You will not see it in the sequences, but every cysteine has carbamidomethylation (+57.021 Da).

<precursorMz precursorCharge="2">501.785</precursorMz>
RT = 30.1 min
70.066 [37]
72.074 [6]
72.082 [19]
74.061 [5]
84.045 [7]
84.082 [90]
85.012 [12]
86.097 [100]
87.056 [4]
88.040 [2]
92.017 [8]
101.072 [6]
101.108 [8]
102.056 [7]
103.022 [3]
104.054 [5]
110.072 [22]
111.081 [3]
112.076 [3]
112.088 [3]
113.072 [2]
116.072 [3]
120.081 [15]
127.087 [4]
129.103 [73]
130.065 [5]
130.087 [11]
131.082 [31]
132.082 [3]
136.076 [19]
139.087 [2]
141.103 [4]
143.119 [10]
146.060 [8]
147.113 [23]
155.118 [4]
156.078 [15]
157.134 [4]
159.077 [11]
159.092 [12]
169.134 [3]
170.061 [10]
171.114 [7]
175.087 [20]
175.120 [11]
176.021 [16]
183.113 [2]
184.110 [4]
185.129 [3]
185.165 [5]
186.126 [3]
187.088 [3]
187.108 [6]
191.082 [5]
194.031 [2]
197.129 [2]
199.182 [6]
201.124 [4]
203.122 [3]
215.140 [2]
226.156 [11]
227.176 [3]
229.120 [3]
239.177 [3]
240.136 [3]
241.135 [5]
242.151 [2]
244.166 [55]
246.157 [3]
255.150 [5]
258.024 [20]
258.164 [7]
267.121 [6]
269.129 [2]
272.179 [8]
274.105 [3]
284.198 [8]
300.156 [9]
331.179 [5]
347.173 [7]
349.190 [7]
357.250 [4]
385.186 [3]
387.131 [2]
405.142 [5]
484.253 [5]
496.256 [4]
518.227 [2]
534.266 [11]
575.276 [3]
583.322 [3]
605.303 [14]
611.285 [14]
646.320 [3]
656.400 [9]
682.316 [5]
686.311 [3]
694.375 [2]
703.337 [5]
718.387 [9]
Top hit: KW[+31.9898]ADILPK - 0.40
Precursor neutral mass: 1001.555 Da
Explained peaks: 70.07 -> immonium P, 84.08 -> immonium K-NH3, 86.10 -> immonium L/I, 88.04 -> immonium D, 101.11 -> a1, 129.10 -> y1-H2O, 130.09 -> y1-NH3, 147.11 -> y1, 159.09 -> immonium W, 226.16 -> y2-H2O, 244.17 -> y2, 267.12 -> b4 2+, 300.16 -> int(ADI), 347.17 -> b2, 357.25 -> y3, 405.14 -> int(W[+31.9898]AD), 518.23 -> int(W[+31.9898]ADI), 646.32 -> b5, 656.40 -> y6

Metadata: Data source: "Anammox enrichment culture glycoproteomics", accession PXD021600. Species in the dataset: Candidatus Kuenenia stuttgartensis and Candidatus Brocadia sapporoensis. Bead-beating lysis, TCA precipitation, reduction/alkylation, trypsin digestion, HLB desalting, optional ZIC glycopeptide enrichment or in-gel digestion; nanoLC C18 on Q Exactive Plus, DDA top10 (MS2 17K or 140K resolution). Conditions of this sample: material: enrichment culture biomass. Protein digestion was performed with trypsin. Fragmentation = HCD.